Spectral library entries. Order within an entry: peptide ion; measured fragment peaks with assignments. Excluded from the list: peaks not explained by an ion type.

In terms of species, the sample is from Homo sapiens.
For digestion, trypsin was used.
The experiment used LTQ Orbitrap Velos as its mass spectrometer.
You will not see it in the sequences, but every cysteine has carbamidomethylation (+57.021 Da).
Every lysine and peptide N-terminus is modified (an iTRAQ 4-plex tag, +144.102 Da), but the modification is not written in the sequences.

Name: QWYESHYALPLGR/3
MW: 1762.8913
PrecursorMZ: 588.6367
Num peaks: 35
110.071 100 imm. H
136.076 30 imm. Y
145.108 16 whole tag
158.092 5 y1-17
159.091 4 imm. W
175.119 20 y1
183.149 11 int. LP-28
197.104 8 int. SH-28
207.112 4 int. YA-28
211.144 8 int. LP
221.643 3 y4(2+)
225.098 8 int. SH
232.141 4 y2
235.105 3 int. YA
245.172 4 a1
273.168 12 b1
424.268 4 y4-18
425.250 16 y4-17
442.277 65 y4
459.244 10 b2
463.763 5 y8(2+)
479.222 14 b6-18(2+)
479.717 7 b6-17(2+)
488.225 36 b6(2+)
555.361 28 y5
569.756 11 b7(2+)
594.318 6 a3
605.274 11 b8(2+)
622.310 14 b3
626.399 71 y6
751.352 21 b4
789.463 53 y7
810.390 3 a5
820.374 24 b5-18
838.383 23 b5
Confidence in the match: 0.99

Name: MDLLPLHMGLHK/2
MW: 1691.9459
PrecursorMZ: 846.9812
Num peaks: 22
110.071 60 imm. H
145.109 62 whole tag
248.155 10 a1
251.151 8 int. LH
269.107 9 int. HM
276.150 13 b1
291.215 47 y1
348.205 5 int. PLH
410.264 8 y2-18
428.274 70 y2
439.213 12 int. LHMG
476.267 34 a3
504.261 100 b3
536.265 13 int. PLHMG
541.359 9 y3
589.351 9 a4
598.380 33 y4
617.346 25 b4
649.349 11 int. PLHMGL
729.419 25 y5
866.481 11 y6
1076.626 6 y8
Confidence in the match: 0.99